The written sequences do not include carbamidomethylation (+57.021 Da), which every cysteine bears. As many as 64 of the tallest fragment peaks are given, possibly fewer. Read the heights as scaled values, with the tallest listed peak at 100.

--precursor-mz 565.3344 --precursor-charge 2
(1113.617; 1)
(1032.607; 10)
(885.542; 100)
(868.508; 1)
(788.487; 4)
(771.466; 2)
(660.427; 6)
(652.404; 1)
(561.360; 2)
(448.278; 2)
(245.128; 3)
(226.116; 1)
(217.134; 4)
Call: PFPQVIK(hib)SK
Confidence: 0.90
Other possibilities: none close
Modified residues: hydroxyisobutyrylation on K7
Theoretical neutral mass: 1128.6543 Da
Precursor mass error: -0.0 ppm
Neutral mass: 1128.654 Da
Ions assigned: y3 448.278 | y4 561.360 | y5 660.427 | y6 788.487 | y7 885.542 | y8 1032.607 | b2 245.128 | y6-NH3 771.466 | y7-NH3 868.508 | a2 217.134 | internal PQVIK(hib) 652.404

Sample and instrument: The specimen is from Mus musculus. Conditions of this sample: material: kidney. Peptides were generated by digestion with trypsin. Acquisition was done on timsTOF Pro. The peak lists were processed by MaxQuant, which moves fragments of known charge to their 1+ m/z.